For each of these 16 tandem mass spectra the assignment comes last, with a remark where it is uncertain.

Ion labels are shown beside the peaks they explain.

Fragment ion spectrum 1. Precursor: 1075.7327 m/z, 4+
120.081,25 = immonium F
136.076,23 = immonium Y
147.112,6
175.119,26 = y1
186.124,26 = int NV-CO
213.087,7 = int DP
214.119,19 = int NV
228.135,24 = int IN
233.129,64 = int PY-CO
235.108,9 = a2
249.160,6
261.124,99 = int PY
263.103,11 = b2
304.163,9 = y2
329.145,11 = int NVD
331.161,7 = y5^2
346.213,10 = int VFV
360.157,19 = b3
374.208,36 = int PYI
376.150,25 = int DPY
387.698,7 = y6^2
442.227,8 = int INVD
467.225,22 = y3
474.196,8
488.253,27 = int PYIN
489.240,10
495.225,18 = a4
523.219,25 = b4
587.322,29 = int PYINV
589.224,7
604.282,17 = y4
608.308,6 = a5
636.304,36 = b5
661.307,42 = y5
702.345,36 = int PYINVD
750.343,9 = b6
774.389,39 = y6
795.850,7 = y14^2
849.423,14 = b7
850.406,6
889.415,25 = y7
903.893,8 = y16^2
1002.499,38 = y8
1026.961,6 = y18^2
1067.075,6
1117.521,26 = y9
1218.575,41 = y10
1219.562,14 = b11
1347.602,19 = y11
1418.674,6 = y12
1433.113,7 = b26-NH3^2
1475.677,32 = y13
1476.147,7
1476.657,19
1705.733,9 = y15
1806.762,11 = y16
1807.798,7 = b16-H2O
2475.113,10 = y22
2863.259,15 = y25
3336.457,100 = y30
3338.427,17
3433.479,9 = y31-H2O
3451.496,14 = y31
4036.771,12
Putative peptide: FDPYINVDPGTMSPYQHGEVFVTDDGAETDLDLGHYER - 99%

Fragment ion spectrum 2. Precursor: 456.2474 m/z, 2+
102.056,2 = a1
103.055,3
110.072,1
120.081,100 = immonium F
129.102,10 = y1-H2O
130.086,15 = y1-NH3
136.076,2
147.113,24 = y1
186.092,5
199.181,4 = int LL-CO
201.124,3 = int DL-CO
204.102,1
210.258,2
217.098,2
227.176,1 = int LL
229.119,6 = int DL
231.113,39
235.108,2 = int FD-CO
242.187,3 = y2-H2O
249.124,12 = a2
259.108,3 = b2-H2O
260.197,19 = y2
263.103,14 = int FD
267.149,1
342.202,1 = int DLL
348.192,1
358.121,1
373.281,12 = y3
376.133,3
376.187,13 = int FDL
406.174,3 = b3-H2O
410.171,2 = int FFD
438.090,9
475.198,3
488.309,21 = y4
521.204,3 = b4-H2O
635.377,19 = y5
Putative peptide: EFFDLLK - 95%

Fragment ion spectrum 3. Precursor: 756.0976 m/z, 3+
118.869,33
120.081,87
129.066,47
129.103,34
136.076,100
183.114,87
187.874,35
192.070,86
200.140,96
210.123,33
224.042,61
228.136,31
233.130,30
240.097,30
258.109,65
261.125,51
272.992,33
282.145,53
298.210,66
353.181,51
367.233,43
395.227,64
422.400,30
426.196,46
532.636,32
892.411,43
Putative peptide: no reliable match

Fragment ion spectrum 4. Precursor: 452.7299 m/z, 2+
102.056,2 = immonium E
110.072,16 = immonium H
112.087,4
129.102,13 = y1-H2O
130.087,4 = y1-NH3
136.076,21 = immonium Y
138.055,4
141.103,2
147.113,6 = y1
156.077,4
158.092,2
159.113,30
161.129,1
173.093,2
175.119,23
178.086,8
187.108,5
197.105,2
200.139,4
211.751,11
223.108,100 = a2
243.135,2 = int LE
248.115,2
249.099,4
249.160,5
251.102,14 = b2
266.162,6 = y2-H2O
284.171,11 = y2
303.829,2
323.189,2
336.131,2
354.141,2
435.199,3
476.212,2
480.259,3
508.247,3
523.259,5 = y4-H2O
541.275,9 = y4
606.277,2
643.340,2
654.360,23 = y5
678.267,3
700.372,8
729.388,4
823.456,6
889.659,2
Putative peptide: SYLEQHK - 60%

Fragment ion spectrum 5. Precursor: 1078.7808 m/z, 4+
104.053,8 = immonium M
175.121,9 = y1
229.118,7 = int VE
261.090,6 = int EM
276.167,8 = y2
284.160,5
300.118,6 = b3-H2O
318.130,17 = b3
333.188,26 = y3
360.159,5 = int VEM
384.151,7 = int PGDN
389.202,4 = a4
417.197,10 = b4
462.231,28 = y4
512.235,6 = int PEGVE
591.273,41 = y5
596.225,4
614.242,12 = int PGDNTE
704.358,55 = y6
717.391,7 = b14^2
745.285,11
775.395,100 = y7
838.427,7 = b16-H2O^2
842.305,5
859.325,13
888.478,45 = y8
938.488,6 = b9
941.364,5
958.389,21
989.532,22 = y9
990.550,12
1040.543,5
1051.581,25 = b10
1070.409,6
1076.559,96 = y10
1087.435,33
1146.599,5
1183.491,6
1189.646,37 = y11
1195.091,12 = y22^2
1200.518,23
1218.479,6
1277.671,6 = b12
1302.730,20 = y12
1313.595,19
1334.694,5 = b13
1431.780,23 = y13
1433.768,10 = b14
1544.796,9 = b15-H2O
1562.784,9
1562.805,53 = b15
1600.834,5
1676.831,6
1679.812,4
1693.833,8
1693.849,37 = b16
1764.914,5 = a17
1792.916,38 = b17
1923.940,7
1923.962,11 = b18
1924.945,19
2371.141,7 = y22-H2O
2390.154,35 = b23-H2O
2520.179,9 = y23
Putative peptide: TTDVTGIIHLPEGVEMVMPGDNTEMNVELISTIAIEEGTR - 99%

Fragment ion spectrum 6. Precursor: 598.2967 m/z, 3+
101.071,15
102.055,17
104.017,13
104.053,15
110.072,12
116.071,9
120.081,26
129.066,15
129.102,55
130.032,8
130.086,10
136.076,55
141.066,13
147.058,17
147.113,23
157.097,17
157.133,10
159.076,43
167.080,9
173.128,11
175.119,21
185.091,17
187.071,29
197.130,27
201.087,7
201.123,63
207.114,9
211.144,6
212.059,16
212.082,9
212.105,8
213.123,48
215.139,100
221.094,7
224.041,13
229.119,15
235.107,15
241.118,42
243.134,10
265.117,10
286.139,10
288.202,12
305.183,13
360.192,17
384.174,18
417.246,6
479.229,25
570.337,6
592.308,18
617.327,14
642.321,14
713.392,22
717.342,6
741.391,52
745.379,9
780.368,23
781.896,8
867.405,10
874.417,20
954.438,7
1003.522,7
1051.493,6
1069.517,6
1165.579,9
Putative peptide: not identified

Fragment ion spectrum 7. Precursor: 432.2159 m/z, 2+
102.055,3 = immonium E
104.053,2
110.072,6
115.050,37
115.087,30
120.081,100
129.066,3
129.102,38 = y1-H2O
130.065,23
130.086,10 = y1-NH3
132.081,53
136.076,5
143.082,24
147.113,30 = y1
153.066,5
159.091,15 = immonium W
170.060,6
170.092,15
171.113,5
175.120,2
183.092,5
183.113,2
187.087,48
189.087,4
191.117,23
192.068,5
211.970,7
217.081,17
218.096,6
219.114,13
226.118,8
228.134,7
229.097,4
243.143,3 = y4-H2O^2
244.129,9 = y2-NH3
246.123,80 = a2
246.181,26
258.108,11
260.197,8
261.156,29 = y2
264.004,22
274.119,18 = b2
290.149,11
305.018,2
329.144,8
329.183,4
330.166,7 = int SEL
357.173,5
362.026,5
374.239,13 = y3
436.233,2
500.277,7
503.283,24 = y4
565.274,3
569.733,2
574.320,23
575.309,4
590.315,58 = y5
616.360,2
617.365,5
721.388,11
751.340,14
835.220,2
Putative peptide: SWSELNK - 90%

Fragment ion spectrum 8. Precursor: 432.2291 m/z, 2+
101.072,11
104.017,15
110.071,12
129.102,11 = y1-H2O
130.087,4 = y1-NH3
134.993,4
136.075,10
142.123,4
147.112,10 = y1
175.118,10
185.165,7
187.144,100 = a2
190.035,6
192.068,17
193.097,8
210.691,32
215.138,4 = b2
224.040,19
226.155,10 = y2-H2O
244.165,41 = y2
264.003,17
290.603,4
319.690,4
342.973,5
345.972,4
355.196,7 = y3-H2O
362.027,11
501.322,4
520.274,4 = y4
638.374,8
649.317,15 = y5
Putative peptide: TIEFEPK - 70%

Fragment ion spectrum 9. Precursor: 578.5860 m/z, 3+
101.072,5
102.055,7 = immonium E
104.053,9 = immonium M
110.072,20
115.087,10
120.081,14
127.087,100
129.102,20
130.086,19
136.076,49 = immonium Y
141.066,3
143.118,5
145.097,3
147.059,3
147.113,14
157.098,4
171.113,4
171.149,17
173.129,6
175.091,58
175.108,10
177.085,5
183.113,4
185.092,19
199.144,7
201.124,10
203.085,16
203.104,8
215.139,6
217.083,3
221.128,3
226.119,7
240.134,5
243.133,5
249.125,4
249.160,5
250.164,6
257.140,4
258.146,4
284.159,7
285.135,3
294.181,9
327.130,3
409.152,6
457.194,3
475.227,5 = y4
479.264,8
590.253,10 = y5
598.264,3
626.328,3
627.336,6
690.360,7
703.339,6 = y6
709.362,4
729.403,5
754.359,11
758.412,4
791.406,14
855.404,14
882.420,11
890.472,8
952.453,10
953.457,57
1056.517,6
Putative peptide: YSEAMNATYLDENGR - 60%

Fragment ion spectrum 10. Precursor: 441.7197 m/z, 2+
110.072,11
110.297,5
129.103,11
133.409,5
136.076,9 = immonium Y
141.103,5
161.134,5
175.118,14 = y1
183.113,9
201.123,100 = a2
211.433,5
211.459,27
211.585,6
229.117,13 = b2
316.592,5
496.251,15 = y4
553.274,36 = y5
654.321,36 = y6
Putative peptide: DLTGGYTR - 90%

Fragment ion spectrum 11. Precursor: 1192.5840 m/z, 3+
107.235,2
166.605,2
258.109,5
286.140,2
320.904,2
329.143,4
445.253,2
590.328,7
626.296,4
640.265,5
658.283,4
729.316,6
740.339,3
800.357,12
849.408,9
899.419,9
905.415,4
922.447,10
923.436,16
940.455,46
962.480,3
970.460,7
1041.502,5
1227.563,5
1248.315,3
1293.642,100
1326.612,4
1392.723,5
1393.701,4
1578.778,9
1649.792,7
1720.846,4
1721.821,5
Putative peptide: no peptide assigned

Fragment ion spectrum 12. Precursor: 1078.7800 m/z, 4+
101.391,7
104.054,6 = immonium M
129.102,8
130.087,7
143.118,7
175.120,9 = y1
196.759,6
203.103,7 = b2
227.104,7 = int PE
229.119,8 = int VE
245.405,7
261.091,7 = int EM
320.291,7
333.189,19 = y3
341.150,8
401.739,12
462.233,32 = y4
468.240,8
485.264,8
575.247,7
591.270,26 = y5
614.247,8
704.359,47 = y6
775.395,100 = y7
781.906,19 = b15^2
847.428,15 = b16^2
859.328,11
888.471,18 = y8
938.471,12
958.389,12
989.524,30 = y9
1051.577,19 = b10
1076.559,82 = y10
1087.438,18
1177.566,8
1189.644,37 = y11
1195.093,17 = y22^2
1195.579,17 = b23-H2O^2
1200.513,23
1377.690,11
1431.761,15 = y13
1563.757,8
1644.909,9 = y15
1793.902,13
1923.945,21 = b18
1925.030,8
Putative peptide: TTDVTGIIHLPEGVEMVMPGDNTEMNVELISTIAIEEGTR - 90%

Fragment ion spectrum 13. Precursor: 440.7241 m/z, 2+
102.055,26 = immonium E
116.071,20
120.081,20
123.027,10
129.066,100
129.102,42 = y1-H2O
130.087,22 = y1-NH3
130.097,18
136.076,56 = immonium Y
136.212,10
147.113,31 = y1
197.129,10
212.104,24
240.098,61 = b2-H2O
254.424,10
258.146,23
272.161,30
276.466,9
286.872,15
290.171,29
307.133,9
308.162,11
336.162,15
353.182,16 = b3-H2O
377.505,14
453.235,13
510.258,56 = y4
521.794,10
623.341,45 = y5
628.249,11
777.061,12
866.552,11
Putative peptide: QELEAYK - 75%

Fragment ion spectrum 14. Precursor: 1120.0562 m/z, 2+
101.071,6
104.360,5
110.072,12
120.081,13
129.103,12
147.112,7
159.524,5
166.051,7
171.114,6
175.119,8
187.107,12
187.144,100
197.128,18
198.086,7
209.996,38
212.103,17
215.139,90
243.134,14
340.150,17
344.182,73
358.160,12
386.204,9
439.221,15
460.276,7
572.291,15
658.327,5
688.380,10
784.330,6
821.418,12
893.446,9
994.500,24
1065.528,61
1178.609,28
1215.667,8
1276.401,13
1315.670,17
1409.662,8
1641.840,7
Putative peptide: no peptide assigned

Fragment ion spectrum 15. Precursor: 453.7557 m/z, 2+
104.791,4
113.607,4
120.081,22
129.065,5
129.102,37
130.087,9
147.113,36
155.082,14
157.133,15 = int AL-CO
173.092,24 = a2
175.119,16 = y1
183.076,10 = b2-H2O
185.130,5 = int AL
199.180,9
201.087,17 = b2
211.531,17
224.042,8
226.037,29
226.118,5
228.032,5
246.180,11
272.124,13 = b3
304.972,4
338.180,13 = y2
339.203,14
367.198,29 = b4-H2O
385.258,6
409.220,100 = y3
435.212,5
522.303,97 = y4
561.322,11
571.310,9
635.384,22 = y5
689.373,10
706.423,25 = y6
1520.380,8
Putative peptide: EAALIAYR - 95%

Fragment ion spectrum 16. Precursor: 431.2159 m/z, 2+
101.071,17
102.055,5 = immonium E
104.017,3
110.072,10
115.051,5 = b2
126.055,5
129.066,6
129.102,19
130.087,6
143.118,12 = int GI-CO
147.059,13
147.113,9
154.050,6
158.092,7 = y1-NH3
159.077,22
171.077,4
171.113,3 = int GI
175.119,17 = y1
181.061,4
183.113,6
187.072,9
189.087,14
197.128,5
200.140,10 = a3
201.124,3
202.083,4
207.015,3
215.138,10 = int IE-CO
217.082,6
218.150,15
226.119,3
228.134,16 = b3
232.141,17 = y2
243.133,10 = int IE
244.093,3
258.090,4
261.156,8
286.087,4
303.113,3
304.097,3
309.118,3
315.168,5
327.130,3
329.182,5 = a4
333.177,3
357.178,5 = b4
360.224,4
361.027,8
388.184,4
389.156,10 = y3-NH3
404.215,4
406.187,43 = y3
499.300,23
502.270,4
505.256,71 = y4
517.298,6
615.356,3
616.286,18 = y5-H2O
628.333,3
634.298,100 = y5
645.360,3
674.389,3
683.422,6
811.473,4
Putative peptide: GGIEVC[+71.0371]GR - 90%

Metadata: Biological source: Bacillus subtilis subsp. subtilis str. 168. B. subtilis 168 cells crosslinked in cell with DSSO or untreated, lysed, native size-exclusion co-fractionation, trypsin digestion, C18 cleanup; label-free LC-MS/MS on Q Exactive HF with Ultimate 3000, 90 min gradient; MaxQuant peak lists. Proteins were proteolysed with trypsin.